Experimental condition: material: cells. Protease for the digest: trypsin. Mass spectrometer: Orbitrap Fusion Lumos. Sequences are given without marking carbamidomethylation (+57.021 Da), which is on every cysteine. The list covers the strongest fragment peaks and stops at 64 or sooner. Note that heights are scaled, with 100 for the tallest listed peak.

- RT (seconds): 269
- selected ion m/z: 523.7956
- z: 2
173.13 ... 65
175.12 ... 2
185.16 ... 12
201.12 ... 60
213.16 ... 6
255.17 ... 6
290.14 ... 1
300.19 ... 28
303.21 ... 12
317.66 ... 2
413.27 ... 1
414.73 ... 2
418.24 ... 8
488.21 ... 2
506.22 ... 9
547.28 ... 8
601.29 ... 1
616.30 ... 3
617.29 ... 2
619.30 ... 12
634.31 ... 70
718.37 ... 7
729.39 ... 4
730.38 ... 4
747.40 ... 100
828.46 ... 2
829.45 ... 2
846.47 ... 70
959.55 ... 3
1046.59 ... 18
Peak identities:
m/z 303.21: y2 +RK
m/z 418.24: y3 +D
m/z 547.28: y4 +E
m/z 634.31: y5 +S
m/z 317.66: y5^2
m/z 747.40: y6 +L
m/z 846.47: y7 +V
m/z 959.55: y8 +L
m/z 201.12: b2 +SL
m/z 300.19: b3 +V
m/z 413.27: b4 +L
m/z 616.30: y5-H2O
m/z 617.29: y5-NH3
m/z 729.39: y6-H2O
m/z 730.38: y6-NH3
m/z 828.46: y7-H2O
m/z 829.45: y7-NH3
m/z 414.73: y7-H2O^2
m/z 173.13: a2
m/z 1046.59: parent
m/z 185.16: LV-CO internal
m/z 213.16: LV internal
m/z 488.21: SEDR internal
Top hit: SLVLSEDRK 0.99
Elemental formula: C44H79N13O16
Calculated mass: 1045.5768 Da
Explained intensity: 93%
Measured neutral mass: 1045.577 Da
Residues whose order the peaks leave open: R8-K9